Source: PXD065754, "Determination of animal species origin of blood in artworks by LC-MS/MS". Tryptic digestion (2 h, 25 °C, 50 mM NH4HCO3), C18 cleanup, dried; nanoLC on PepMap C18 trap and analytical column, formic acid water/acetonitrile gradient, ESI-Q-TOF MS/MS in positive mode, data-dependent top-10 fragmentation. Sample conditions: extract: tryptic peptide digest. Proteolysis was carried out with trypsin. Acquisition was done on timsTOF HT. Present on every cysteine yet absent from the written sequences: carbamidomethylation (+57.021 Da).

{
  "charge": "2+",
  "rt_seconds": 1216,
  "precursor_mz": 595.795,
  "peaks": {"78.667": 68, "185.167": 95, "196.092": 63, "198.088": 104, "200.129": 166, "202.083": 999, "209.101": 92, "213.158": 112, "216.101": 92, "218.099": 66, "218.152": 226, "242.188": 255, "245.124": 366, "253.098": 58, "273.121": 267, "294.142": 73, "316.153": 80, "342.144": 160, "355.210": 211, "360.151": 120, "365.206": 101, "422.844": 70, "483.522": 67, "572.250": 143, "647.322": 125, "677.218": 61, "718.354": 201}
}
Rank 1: SGGASLAEYHAK (confidence 99%)
Mods: none; Formula: C51H79N15O18; Calculated monoisotopic mass: 1189.5728 Da; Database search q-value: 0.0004; Source protein: Apolipoprotein A-I (APOA1, A0ABI7YH13); Protein positions: 257-268; Taxon: Felis catus; Stretches of unproven order: S1-G3, E8-Y9, A11-K12
Fragment matches: 202.083 b3+, 218.152 y2+, 245.124 a4+, 273.121 b4+, 342.144 b5-H2O+, 355.210 y3+, 360.151 b5+, 647.322 y5+, 718.354 y6+